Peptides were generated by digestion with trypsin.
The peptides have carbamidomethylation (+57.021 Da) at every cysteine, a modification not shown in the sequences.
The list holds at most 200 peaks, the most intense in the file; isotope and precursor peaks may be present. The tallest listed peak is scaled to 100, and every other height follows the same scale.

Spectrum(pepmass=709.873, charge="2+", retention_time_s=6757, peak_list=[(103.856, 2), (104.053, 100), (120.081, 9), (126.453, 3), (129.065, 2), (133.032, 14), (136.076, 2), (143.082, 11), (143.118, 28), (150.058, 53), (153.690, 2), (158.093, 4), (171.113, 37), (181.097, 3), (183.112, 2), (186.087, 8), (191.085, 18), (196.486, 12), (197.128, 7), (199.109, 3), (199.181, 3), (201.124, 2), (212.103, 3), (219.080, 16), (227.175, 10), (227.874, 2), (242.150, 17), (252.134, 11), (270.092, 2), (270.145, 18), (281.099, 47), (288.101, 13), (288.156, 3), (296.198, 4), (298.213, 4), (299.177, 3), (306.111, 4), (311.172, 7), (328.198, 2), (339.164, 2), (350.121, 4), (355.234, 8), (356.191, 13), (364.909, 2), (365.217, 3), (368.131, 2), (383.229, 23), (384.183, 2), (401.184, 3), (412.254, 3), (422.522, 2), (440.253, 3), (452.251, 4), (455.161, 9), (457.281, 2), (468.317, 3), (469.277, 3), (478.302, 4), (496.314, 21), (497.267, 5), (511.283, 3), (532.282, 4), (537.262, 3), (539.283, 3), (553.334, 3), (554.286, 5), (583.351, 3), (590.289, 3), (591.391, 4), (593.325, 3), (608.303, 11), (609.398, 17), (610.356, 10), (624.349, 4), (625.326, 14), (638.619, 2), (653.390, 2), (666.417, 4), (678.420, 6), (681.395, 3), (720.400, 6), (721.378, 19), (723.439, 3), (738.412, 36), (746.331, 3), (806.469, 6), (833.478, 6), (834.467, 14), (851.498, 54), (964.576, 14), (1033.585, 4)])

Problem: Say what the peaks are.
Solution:
* 104.053 = imm M
* 143.118 = a2
* 150.058 = y1
* 158.093 = internal-AN-CO
* 171.113 = b2
* 181.097 = internal-PT-H2O
* 183.112 = internal-LS-H2O
* 186.087 = internal-AN
* 191.085 = internal-SM-CO
* 199.109 = internal-PT
* 199.181 = internal-LL-CO
* 201.124 = internal-LS
* 212.103 = internal-NP
* 219.080 = internal-SM
* 227.175 = internal-LL
* 242.150 = b3
* 252.134 = internal-PTA-H2O
* 270.145 = internal-PTA
* 281.099 = y2
* 288.101 = internal-SSM-H2O
* 288.156 = internal-LSS
* 298.213 = internal-ALL
* 306.111 = internal-SSM
* 328.198 = a4
* 339.164 = b4-NH3
* 350.121 = y3-H2O
* 356.191 = b4
* 368.131 = y3
* 383.229 = internal-PTAL
* 455.161 = y4
* 496.314 = internal-PTALL
* 537.262 = b6-NH3
* 554.286 = b6
* 608.303 = b7-NH3
* 609.398 = internal-PTALLL
* 625.326 = b7
* 720.400 = b8-H2O
* 721.378 = b8-NH3
* 738.412 = b8
* 833.478 = b9-H2O
* 834.467 = b9-NH3
* 851.498 = b9
* 964.576 = b10
* 1033.585 = b11-H2O

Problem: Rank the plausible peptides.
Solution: GLANPTALLLSSMM (confident)

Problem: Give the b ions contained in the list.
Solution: b2, b3, b4, b6, b7, b8, b9 and b10.

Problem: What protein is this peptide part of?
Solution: Isocitrate dehydrogenase [NAD] subunit 2, mitochondrial (SMACR_00855, A0A8S9A8N9), residues 317 to 330.

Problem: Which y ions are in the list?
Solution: y1, y2, y3 and y4.